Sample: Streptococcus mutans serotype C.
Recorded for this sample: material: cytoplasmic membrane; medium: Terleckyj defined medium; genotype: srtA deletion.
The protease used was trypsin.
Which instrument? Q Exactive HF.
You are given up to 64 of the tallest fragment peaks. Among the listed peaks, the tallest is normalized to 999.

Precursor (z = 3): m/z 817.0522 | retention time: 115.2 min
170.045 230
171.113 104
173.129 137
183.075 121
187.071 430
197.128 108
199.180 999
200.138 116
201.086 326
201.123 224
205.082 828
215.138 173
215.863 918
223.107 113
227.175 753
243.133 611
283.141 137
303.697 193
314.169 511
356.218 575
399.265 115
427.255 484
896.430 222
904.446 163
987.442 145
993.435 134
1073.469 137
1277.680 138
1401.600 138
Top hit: ILEAISYYFNNGARPDDFGTGE
Chance of being right: 60%
Precursor neutral mass: 2448.135 Da
Assignments:
a2	199.18
y2	205.08
b2	227.18
internal LE	243.13
b3	356.22
internal LEA	314.17
b4	427.26
y2-H2O	187.07
internal EA	201.09
internal IS	201.12
internal LE-CO	215.14
internal IS-CO	173.13
y9	993.44
internal EA-H2O	183.08